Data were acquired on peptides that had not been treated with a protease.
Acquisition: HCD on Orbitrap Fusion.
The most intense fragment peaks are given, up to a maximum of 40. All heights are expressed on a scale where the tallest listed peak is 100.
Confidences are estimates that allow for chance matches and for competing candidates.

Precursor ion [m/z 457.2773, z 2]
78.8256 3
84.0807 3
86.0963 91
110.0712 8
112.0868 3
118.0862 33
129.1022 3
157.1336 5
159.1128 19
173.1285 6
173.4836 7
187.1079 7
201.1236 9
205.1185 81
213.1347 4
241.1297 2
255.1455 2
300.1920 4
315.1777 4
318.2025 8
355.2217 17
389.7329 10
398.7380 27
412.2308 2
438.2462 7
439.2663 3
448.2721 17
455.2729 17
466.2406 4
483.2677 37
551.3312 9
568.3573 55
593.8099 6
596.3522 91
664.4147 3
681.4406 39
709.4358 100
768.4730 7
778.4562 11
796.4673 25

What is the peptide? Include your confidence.
RTGPALLSV (0.99)

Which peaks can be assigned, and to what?
118.0862 -> y(1), 205.1185 -> y(2), 318.2025 -> y(3), 315.1777 -> b(3), 412.2308 -> b(4), 483.2677 -> b(5), 596.3522 -> b(6), 709.4358 -> b(7), 355.2217 -> b(7)(2+), 796.4673 -> b(8), 398.7380 -> b(8)(2+), 187.1079 -> y(2)-H2O, 300.1920 -> y(3)-H2O, 241.1297 -> b(2)-NH3, 466.2406 -> b(5)-NH3, 778.4562 -> b(8)-H2O, 389.7329 -> b(8)-H2O(2+), 455.2729 -> a(5), 568.3573 -> a(6), 681.4406 -> a(7), 768.4730 -> a(8), 448.2721 -> prec-H2O(2+), 173.1285 -> int(LS-CO), 201.1236 -> int(LS), 86.0963 -> imm(L/I), 112.0868 -> imm(R-NH3)

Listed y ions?
y1, y2 and y3.

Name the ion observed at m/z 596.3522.
The ion observed at m/z 596.3522 is b(6). It represents the first 6 residues (RTGPAL), charge 1+.

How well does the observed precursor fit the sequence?
The calculated m/z comes out at 457.2769, for an error of +0.9 ppm.

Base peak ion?
m/z 709.4358 is assigned as b(7), that is, the first 7 residues (RTGPALL), charge 1+.